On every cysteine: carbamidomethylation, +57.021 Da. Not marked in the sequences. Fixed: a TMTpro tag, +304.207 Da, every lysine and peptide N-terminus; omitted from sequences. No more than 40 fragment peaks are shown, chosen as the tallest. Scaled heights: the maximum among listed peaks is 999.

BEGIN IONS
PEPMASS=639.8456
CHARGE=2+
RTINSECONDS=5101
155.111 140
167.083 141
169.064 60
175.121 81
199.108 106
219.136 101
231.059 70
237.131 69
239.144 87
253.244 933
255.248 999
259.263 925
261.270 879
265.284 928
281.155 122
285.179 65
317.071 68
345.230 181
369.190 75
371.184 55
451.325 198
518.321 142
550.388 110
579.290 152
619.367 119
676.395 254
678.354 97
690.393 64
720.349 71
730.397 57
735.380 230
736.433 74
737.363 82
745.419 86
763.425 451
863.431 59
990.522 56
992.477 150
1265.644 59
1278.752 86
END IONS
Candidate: GGVTGSPEASI
Assignment confidence: 0.80
Assigned peaks:
219.136,y2 +SI
518.321,b3 +GGV
619.367,b4 +T
676.395,b5 +G
763.425,b6 +S
745.419,b6-H2O

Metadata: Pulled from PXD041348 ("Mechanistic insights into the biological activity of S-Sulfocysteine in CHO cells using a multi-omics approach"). The sample material stems from Cricetulus griseus. The sample: run type: fraction series; strain: CHO-K1 GS; material: cells; extract: tryptic peptides, high pH reversed-phase fraction; fraction: fraction 1. The proteins underwent trypsin digestion. The peptides were measured on timsTOF Pro.